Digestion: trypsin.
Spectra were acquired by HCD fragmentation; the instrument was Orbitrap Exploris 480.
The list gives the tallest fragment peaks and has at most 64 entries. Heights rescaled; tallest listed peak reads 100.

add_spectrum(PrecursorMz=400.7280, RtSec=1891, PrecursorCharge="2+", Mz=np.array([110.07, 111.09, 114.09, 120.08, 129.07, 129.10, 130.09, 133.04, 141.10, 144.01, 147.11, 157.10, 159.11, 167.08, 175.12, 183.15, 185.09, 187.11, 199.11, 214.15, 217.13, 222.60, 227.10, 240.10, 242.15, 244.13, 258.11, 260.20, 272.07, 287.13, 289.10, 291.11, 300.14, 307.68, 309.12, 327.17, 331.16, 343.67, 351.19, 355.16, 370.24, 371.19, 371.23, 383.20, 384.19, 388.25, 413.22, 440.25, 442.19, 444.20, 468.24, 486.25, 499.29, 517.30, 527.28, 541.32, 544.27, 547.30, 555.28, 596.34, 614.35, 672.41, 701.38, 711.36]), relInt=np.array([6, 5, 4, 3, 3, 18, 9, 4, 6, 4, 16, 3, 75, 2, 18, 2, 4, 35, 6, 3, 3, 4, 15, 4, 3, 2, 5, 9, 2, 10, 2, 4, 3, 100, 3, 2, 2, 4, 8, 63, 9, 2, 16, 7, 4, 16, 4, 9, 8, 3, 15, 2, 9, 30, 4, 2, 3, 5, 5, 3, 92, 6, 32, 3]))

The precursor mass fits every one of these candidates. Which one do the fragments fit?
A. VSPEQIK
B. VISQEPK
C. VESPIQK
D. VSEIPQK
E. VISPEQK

The answer is A, VSPEQIK.

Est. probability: 0.99
Peak labels: 307.68 is y5^2 | 614.35 is y5 | 159.11 is a2 | 355.16 is internal-PEQ | 187.11 is b2 | 701.38 is y6 | 517.30 is y4 | 129.10 is y1-18 | 147.11 is y1 | 371.23 is y3-17 | 388.25 is y3 | 468.24 is internal-PEQI | 227.10 is internal-PE | 370.24 is y3-18 | 499.29 is y4-18 | 130.09 is y1-17 | 260.20 is y2 | 442.19 is internal-SPEQ | 351.19 is y6^2 | 199.11 is internal-PE-28 | 258.11 is internal-EQ | 240.10 is internal-EQ-18 | 185.09 is internal-SP | 242.15 is internal-QI | 157.10 is internal-SP-28 | 214.15 is internal-QI-28 | 596.34 is y5-18 | 167.08 is internal-SP-18 | 371.19 is internal-EQI